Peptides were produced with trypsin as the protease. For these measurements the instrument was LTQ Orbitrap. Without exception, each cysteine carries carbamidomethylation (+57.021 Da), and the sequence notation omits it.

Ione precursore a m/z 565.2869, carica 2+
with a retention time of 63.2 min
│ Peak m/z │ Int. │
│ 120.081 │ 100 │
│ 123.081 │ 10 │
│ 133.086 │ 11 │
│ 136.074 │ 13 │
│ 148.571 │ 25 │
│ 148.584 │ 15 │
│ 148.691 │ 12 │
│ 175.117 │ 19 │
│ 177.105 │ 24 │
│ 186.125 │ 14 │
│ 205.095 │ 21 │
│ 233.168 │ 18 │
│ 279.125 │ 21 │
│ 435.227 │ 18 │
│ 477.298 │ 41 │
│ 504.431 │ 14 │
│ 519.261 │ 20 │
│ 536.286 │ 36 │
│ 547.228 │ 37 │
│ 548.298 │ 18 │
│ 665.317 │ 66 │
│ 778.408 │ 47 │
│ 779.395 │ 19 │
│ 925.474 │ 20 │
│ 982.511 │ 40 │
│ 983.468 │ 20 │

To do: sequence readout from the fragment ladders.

Precursor m/z 565.2869, charge 2+, neutral mass 1128.559 Da.

y ladder as read from the C-terminus, with water plus a proton (19.018) as the base:
y1 175.117: +156.099 = R
y3 435.227: +260.110 = a gap that may be L/I + M(+15.99), or P + Y (this step gives no order)
y4 536.286: +101.059 = T
y5 665.317: +129.031 = E
y6 778.408: +113.091 = L/I
y7 925.474: +147.066 = F
y8 982.511: +57.037 = G
Gap from the last y ion to MH+: 147.06 = F

Reading, N- to C-terminus: FGFLET[260.110 Da]R (unresolved stretches are given as masses). I and L are not distinguished.

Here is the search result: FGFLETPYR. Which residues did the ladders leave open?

260.110: PY, 260.116 by calculation
Its calculated mass is 1128.560 Da, and the precursor gives 1128.559.

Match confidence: 0.99
Labelled peaks: 120.081 = immonium F, 136.074 = immonium Y, 175.117 = y_1, 177.105 = a_2, 205.095 = b_2, 435.227 = y_3, 519.261 = y_4-NH3, 536.286 = y_4, 665.317 = y_5, 778.408 = y_6, 925.474 = y_7, 982.511 = y_8